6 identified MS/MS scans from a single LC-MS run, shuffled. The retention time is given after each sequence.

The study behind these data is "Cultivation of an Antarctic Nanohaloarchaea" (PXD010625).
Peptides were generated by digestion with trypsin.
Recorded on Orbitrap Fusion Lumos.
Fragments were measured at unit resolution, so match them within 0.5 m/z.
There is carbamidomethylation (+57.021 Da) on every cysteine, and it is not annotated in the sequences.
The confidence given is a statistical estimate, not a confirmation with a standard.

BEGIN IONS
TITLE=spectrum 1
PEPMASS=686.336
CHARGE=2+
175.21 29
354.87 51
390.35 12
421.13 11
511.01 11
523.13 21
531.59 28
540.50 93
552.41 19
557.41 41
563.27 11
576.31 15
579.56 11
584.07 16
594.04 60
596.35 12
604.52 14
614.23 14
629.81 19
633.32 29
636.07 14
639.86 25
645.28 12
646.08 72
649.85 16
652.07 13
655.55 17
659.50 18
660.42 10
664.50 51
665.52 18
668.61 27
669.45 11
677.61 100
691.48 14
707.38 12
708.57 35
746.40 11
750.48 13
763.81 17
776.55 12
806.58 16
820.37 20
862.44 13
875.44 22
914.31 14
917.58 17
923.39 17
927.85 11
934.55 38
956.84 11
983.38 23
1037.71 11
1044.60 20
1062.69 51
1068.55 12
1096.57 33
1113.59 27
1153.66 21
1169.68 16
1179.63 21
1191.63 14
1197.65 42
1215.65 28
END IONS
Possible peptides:
1. YEQQDRYLTR, probability 0.99
Fragment assignments:
ion	m/z
y1	175.21
y4	552.41
y5	708.57
y5++	354.87
y8++	540.50
b3	421.13
b5	664.50
b6	820.37
b7	983.38
b8	1096.57
b9	1197.65
y5-NH3	691.48
y7-NH3	934.55
y9-NH3	1191.63
b9-H2O	1179.63
a8	1068.55
a9	1169.68
precursor-H2O++	677.61
b5 isotope	665.52
tR = 23.3 min

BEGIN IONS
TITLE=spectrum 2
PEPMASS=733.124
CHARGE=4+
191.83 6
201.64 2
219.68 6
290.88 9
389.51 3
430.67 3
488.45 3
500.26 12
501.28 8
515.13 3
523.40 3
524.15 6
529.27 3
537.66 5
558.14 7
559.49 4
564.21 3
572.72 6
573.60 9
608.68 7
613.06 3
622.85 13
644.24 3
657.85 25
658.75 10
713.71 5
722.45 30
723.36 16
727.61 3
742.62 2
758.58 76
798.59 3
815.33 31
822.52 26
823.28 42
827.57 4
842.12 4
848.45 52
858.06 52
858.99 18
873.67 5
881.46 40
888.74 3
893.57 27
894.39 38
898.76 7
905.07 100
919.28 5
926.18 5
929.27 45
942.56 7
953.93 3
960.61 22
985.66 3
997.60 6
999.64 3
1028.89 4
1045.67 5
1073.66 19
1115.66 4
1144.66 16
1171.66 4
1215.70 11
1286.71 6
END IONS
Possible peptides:
1. AFAVVGRGDSIAAAEAEAEDALAAAGDRVR, probability 0.99
Fragment assignments:
ion	m/z
y10	999.64
y13++	657.85
y14++	722.45
y16++	822.52
y17++	858.06
y18++	893.57
y19++	929.27
y20++	985.66
b5	488.45
b9	873.67
b10	960.61
b11	1073.66
b12	1144.66
b13	1215.70
b14	1286.71
b10-H2O	942.56
a11	1045.67
y10++ or y15-NH3+++	500.26
tR = 38.4 min

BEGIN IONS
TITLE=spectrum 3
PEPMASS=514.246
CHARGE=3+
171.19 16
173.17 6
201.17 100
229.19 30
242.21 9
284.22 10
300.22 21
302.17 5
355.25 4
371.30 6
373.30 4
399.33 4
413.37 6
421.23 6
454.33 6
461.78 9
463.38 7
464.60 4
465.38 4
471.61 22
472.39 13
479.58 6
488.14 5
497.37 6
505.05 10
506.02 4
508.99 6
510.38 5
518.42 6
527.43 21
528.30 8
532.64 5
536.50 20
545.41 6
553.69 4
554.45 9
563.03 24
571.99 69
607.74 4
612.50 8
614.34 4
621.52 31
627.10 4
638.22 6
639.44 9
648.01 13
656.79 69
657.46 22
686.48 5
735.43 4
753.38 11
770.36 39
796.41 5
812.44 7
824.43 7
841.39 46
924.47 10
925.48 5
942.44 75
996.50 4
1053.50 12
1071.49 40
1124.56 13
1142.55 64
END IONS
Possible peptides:
1. DIAVAETANQDEHK, probability 0.99
Fragment assignments:
ion	m/z
y2	284.22
y3	413.37
y4	528.30
y6	770.36
y7	841.39
y7++	421.23
y8	942.44
y8++	471.61
y9	1071.49
y9++	536.50
y10	1142.55
y10++	571.99
y11++	621.52
y12++	656.79
b2	229.19
b3	300.22
b4	399.33
y7-NH3	824.43
y8-H2O	924.47
y9-H2O	1053.50
y9-H2O++	527.43
y10-H2O	1124.56
y10-H2O++	563.03
y12-H2O++	648.01
b10-NH3	996.50
a2	201.17
a4	371.30
y6-NH3 or b8-H2O	753.38
tR = 23.6 min

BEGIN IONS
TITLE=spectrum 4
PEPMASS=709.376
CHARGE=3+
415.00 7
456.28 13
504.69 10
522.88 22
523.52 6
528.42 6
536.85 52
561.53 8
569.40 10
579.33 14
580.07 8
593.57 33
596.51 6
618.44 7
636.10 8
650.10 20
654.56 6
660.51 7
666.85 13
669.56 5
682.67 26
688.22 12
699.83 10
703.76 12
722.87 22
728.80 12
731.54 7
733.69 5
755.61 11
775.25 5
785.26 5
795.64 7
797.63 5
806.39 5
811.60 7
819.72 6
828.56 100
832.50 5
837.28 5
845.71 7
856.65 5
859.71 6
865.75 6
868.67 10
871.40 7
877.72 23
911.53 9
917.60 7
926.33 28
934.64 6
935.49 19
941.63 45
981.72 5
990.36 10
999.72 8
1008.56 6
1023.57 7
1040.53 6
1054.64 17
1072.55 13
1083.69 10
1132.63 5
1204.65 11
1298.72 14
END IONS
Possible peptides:
1. M(ox)KDNITTDHIIPATADILK, probability 0.99
Fragment assignments:
ion	m/z
y6	660.51
y7	731.54
y8	828.56
y8++	415.00
y9	941.63
y10	1054.64
y11++	596.51
y17++	926.33
b5	618.44
b8	935.49
b9	1072.55
b9++	536.85
b10++	593.57
b11	1298.72
b11++	650.10
b16++	877.72
y16++ or b16-H2O++	868.67
y18++ or b18++	990.36
precursor-H2O+++	703.76
tR = 32.4 min

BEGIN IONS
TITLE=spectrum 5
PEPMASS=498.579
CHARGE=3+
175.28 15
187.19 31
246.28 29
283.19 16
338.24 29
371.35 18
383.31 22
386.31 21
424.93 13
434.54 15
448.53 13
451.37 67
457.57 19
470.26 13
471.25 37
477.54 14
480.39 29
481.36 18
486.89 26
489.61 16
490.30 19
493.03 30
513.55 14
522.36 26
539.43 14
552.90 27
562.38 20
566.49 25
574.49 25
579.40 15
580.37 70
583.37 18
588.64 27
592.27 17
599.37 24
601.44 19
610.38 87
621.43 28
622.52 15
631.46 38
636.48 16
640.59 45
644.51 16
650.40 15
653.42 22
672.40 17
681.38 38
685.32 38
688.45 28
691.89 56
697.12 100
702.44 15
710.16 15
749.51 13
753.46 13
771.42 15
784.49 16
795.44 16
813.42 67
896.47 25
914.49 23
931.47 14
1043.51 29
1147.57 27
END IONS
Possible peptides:
1. TLRPDDDTEIYR, probability 0.99
Fragment assignments:
ion	m/z
y1	175.28
y2	338.24
y3	451.37
y4	580.37
y5	681.38
y10++	640.59
y11++	697.12
b3	371.35
b5	583.37
b7	813.42
b8	914.49
b9	1043.51
b9++	522.36
y10-H2O++	631.46
b7-H2O	795.44
b8-H2O	896.47
a2	187.19
y9++ or y4-H2O	562.38
tR = 25.9 min

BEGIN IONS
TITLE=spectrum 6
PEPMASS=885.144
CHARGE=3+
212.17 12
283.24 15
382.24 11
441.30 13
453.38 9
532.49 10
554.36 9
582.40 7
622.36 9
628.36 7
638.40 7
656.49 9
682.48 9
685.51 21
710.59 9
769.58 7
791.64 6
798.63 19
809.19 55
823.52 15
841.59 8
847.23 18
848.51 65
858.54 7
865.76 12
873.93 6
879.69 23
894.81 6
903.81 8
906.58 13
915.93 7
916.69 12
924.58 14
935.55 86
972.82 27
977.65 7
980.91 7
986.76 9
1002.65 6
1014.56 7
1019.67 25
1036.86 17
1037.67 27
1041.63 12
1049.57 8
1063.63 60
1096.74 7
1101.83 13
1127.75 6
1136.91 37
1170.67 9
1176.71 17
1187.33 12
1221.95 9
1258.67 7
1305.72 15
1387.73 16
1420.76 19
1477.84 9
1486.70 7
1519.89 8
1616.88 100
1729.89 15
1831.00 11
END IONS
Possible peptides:
1. NPAVAEKITIPVDEIKSPESNFVR, probability 0.99
Fragment assignments:
ion	m/z
y5	622.36
y7	848.51
y8	935.55
y9	1063.63
y9++	532.49
y10	1176.71
y11	1305.72
y12	1420.76
y13	1519.89
y14	1616.88
y14++	809.19
y15	1729.89
y15++	865.76
y16	1831.00
y16++	915.93
y17++	972.82
y18++	1036.86
y20++	1136.91
y22++	1221.95
y23+++	847.23
b2	212.17
b3	283.24
b4	382.24
b5	453.38
b6	582.40
b7	710.59
b8	823.52
b9	924.58
b10	1037.67
b14	1477.84
b17++	903.81
y20-H2O++	1127.75
b9-H2O	906.58
b10-H2O	1019.67
b17-H2O++	894.81
a6	554.36
a7	682.48
tR = 33.2 min